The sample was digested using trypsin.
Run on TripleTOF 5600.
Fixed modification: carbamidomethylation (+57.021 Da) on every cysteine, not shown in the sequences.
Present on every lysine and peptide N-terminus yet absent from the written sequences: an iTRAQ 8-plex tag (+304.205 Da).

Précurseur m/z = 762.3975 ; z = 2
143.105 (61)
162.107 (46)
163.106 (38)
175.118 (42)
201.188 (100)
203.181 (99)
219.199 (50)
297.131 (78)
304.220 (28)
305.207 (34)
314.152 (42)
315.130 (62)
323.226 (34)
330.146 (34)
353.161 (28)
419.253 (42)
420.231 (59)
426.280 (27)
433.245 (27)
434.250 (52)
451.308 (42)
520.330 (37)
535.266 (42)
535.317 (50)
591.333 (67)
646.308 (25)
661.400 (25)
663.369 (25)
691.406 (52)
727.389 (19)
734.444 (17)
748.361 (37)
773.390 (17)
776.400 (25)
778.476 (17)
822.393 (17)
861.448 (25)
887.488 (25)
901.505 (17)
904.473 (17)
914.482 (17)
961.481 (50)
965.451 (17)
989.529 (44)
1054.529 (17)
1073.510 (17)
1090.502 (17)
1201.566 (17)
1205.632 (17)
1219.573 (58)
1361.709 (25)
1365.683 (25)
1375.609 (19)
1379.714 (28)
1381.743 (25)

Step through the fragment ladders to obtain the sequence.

Precursor record: m/z 762.3975 | charge 2+ | neutral mass 1522.780 Da.

From a start of water plus a proton (19.018), the y ions read from the C-terminal end:
y1 175.118: +156.100 = R
y ion 535.266: +360.148 = unidentified residues
y ion 776.400: +241.134 = a gap that could be L/I + Q
y ion 904.473: +128.073 = Q
y ion 961.481: +57.008 = G
Last y ion to whole peptide (MH+): 562.31 = tentatively E + E, after taking off the terminal +304.21

For the b series, read from the N-terminus and start from a proton (1.007):
b1 434.250: +433.243 = E with the terminal +304.21
b ion 748.361: +314.111 = unidentified residues
b ion 861.448: +113.087 = L/I

b 434.250 plus y 961.481 differs from the neutral mass plus two protons by 129.06 = E
b 861.448 plus y 535.266 differs from the neutral mass plus two protons by 128.08 = Q

The steps fix EEGQLQ[360.148 Da]R, where a mass stands for residues that they leave open. L is written for L/I.

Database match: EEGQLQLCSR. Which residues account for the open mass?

- LC[Carbamidomethyl]S: calculated 360.147, observed 360.148
Total: 1522.772 Da calculated, 1522.780 Da from the precursor.

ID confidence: 0.99
Annotation:
y1 175.118
y4 535.266
y6 776.400
y7 904.473
y8 961.481
y9 1090.502
b1 434.250
b4 748.361
b5 861.448
b6 989.529
y5-NH3 646.308
y9-NH3 1073.510